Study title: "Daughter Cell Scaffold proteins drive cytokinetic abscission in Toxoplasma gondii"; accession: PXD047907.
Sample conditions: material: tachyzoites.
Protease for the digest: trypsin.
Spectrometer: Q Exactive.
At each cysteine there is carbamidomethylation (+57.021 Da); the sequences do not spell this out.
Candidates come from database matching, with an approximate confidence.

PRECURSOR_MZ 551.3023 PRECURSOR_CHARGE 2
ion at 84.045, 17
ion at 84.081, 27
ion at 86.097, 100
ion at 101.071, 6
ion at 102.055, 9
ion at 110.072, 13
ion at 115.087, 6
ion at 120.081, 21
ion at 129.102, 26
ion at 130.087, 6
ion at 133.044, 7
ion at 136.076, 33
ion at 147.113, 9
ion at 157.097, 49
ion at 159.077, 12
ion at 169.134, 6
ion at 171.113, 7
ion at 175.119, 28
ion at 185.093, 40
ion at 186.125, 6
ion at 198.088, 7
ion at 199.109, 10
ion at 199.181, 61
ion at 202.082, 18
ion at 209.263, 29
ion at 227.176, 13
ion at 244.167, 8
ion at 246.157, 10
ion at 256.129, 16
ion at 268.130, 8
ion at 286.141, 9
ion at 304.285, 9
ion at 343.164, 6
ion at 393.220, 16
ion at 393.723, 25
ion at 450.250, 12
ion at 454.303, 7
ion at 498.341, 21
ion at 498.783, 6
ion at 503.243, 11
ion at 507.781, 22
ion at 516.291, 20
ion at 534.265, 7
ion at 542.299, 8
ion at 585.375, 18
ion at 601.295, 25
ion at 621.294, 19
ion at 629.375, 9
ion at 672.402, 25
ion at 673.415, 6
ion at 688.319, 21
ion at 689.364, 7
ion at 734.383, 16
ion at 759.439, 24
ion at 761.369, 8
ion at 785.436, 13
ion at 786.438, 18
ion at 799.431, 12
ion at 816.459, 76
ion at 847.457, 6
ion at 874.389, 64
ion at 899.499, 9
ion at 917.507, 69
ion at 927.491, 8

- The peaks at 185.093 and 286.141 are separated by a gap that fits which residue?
  The gap comes to 101.048. The residue that fits is threonine (T), residue mass 101.048.

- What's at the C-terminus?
  Arginine [R].

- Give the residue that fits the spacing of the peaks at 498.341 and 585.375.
  Peak-to-peak difference 87.034; matches serine (S), residue mass 87.032.

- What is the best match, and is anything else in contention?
  #1 SPTGSSSPLLR 99%

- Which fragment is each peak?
  86.097	imm. L/I
816.459	y8
917.507	y9
199.181	internal LL-CO
157.097	a2
185.093	b2
175.119	y1
672.402	y6
759.439	y7
507.781	y10^2
498.341	y4
585.375	y5
256.129	internal PTG
227.176	internal LL
450.250	y9-H2O^2
159.077	internal TG
799.431	y8-NH3
199.109	internal PT
286.141	b3
899.499	y9-H2O
268.130	b3-H2O
542.299	parent-H2O^2
171.113	internal PT-CO
498.783	y10-H2O^2
343.164	b4

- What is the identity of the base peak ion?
  m/z 86.097 represents imm. L/I, namely the immonium ion of leucine or isoleucine.

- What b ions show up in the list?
  b2, b3 and b4.

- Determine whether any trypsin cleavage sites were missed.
  Missed cleavages: none.

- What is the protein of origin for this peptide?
  Uncharacterized protein (TGGT1_240060, S7W054), residues 210 to 220.